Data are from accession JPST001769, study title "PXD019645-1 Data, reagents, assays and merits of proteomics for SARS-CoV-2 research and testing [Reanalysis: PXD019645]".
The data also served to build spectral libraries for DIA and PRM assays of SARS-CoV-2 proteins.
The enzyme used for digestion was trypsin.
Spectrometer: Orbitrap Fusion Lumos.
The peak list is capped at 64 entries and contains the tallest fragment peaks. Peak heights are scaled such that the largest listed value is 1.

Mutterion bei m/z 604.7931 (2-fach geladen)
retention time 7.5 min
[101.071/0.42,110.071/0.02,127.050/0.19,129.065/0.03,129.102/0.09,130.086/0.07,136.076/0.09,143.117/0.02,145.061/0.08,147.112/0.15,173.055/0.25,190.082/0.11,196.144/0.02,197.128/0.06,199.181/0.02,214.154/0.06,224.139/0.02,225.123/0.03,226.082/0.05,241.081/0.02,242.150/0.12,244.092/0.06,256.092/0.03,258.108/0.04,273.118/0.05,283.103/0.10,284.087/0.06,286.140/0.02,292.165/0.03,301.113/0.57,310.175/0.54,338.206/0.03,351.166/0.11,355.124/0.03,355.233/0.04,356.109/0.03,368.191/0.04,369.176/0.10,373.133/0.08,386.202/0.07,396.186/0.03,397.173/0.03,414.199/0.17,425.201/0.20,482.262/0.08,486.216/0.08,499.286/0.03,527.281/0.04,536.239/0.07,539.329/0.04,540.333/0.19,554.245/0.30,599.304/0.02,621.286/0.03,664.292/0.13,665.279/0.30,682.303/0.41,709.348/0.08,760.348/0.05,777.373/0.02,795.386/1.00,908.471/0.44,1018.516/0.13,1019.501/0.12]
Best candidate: GDQLLQEDYK (near certain)
Mods: none | Formula: C52H81N13O20 | Calculated mass: 1207.5721 Da | Precursor error: -0.4 ppm | Matched intensity: 82%
Fragment assignments:
101.071	immonium Q
129.102	y1-18
130.086	y1-17
136.076	immonium Y
145.061	a2
147.112	y1
173.055	b2
214.154	internal-QL-28
242.150	internal-QL
244.092	internal-DQ
258.108	internal-QE
273.118	a3
283.103	b3-18
284.087	b3-17
292.165	y2-18
301.113	b3
310.175	y2
355.124	internal-QED-18
355.233	internal-QLL
373.133	internal-QED
386.202	a4
396.186	b4-18
397.173	b4-17
414.199	b4
425.201	y3
486.216	internal-LQED
499.286	a5
527.281	b5
536.239	y4-18
554.245	y4
664.292	y5-18
665.279	y5-17
682.303	y5
777.373	y6-18
795.386	y6
908.471	y7
1018.516	y8-18
1019.501	y8-17